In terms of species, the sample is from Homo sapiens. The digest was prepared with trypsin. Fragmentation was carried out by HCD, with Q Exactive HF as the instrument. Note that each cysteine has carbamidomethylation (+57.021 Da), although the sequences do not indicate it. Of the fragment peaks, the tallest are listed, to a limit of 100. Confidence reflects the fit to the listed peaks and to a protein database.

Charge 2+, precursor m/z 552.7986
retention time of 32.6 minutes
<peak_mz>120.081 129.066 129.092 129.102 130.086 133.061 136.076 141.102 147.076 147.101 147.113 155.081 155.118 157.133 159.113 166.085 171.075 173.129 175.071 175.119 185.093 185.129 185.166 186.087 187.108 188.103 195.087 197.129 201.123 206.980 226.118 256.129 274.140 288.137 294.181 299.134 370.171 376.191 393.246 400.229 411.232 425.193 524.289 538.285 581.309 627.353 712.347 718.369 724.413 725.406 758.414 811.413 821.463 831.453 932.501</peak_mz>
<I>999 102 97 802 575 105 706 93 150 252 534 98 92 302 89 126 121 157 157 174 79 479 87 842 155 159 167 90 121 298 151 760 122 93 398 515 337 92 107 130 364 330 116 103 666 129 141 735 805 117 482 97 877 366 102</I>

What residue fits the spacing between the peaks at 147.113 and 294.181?
The separation is 147.068, consistent with phenylalanine (F) at residue mass 147.068.

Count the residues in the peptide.
The peptide is 10 residues long.

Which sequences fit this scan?
SSVLHGMVFK [99%]

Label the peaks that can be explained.
120.081 [imm(F)], 129.102 [y1-H2O], 130.086 [y1-NH3], 147.076 [a2], 147.113 [y1], 175.071 [b2], 256.129 [b3-H2O], 274.140 [b3], 288.137 [GMV internal], 294.181 [y2], 393.246 [y3], 425.193 [HGMV internal], 581.309 [b6], 712.347 [b7], 718.369 [y6], 811.413 [b8], 831.453 [y7]

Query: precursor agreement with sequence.
From the calculated m/z, 552.7972, an error of +2.6 ppm follows.

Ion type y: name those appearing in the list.
y1, y2, y3, y6 and y7.

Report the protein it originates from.
T-complex protein 1 subunit theta (CCT8, P50990), residues 215 to 224.

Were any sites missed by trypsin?
No missed sites.